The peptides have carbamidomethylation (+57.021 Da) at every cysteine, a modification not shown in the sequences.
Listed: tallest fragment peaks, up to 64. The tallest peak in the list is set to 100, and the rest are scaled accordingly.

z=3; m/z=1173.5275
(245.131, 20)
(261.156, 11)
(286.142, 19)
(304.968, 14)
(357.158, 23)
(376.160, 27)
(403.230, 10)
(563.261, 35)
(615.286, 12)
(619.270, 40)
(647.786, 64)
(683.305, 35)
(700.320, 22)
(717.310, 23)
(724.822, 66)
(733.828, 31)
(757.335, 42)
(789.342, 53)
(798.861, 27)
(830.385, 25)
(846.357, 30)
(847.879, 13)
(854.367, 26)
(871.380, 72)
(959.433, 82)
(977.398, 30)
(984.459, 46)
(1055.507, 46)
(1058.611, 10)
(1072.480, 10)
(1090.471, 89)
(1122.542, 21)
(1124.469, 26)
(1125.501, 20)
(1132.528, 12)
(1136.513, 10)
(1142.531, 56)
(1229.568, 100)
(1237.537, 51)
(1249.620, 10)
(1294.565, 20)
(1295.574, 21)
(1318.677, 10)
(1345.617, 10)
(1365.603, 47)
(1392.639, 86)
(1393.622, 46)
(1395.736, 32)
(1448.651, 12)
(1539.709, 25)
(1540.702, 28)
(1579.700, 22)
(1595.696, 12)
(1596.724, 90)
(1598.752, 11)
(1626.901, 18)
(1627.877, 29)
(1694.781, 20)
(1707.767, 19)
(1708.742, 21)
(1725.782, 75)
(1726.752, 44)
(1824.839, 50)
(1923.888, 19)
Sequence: IPMQSCLEMFGATEVVEGFYSSAINGHCAANK
Conf.: medium
Competing matches: PIMQSCLEMFGATEVVEGFYSSAINGHCAANK, very low
Measured neutral mass: 3517.561 Da
Peak assignments (first sequence): y2+ 261.156; internal-VEG 286.142; internal-PMQ 357.158; y4+ 403.230; y5+ 563.261; y12++ 615.286; y6-NH3+ 683.305; y6+ 700.320; b6+ 717.310; y7+ 757.335; y15++ 798.861; b7+ 830.385; y8-NH3+ 854.367; y8+ 871.380; b8+ 959.433; y9+ 984.459; y10+ 1055.507; b9-H2O+ 1072.480; b9+ 1090.471; y11-NH3+ 1125.501; y22-H2O++ 1132.528; y11+ 1142.531; y12+ 1229.568; b10+ 1237.537; b11+ 1294.565; b11+ 13C 1295.574; b12+ 1365.603; y13+ 1392.639; b13-H2O+ 1448.651; y14+ 1539.709; y14+ 13C 1540.702; y15-NH3+ 1579.700; b14+ 1595.696; y15+ 1596.724; b15+ 1694.781; y16-H2O+ 1707.767; y16-NH3+ 1708.742; y16+ 1725.782; y17+ 1824.839; y18+ 1923.888

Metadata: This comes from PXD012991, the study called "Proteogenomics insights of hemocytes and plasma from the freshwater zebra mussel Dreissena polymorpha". Organism of origin: Dreissena polymorpha. Digested with trypsin. Spectra from Q Exactive.